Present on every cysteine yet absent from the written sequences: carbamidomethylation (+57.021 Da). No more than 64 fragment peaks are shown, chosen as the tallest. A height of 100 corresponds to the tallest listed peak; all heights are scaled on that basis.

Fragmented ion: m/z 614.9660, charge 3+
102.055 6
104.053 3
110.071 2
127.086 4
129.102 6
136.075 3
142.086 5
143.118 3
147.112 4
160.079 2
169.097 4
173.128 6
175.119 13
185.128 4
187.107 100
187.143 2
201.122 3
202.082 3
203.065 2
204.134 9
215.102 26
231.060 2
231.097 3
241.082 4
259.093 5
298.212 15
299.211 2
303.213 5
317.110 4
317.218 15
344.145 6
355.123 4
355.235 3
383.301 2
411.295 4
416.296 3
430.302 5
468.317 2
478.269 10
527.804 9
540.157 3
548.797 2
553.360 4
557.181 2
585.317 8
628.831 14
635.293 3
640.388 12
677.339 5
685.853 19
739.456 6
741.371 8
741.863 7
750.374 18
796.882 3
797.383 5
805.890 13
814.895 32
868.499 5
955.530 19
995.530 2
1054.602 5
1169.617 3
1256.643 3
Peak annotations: y1+ +R at 175.119, y2+ +K at 303.213, y3+ +L at 416.296, y4+ +H at 553.360, y5+ +S at 640.388, y6+ +V at 739.456, y7+ +E at 868.499, y8+ +S at 955.530, y8++ at 478.269, y9+ +V at 1054.602, y9++ at 527.804, y10+ +D at 1169.617, y10++ at 585.317, y11++ +S at 628.831, y12++ +N at 685.853, y13++ +E at 750.374, y14++ +E at 814.895, b2+ +DV at 215.102, b3+ +E at 344.145, y12-NH3++ at 677.339, y13-H2O++ at 741.371, y13-NH3++ at 741.863, y14-H2O++ at 805.890, a2+ at 187.107, int NS at 202.082, int SD at 203.065, int EE-CO at 231.097, int EE-H2O at 241.082, int EE at 259.093, int NSD at 317.110, imm. E at 102.055, imm. H at 110.071
Interpretation: DVEENSDVSEVSHLKR, secure
Modifications: none; Chemical formula: C75H123N23O31; Precursor mass error: +0.3 ppm; Bond coverage: 14 of 15; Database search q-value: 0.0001; Observed mass: 1841.876 Da

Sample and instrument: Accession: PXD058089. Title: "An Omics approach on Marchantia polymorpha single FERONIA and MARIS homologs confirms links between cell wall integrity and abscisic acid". Sample: Marchantia polymorpha. The sample: run type: fraction series; material: thallus with rhizoids; pooled conditions: Tak-1, Tak-2, Mpfer-1, Mpmri-1; extract: strong cation exchange fractionation; fraction: SCX fraction 7. Digest: trypsin. Precursors were fragmented using HCD; instrument: Q Exactive Plus.